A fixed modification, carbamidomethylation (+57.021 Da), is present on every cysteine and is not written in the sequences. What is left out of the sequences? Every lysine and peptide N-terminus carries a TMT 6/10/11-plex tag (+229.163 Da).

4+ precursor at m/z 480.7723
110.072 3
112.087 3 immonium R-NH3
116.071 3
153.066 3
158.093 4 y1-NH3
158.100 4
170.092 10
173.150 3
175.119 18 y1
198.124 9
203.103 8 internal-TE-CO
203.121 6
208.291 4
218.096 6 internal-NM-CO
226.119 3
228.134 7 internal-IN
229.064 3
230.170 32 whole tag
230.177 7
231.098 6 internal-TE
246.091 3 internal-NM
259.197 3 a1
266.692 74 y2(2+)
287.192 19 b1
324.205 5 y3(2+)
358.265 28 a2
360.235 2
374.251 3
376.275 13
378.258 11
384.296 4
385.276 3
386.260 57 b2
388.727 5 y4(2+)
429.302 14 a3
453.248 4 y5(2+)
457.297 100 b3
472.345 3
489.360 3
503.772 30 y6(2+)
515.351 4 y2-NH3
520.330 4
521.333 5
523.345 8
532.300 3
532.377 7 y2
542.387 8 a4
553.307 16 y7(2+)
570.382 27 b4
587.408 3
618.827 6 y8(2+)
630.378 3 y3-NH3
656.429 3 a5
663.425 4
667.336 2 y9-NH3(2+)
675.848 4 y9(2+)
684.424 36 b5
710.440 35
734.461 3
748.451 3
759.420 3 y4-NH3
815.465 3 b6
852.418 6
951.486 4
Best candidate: GVAINMVTEEDKR [99%]
PTMs: only the fixed ones | Formula: C76[13C]8H144N20[15N]2O26S | Theoretical neutral mass: 1919.0552 Da | Bonds covered: 12 of 12 | Protein's organism: Homo sapiens

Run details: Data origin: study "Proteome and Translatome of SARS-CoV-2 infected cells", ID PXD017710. Organism: Homo sapiens. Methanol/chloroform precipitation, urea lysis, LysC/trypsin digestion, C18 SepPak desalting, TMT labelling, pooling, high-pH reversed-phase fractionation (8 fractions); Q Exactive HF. Sample conditions: run type: fraction series; material: cells; fraction: 4. Proteins were subjected to digestion with trypsin. Fragmentation was carried out by HCD, with Q Exactive HF as the instrument.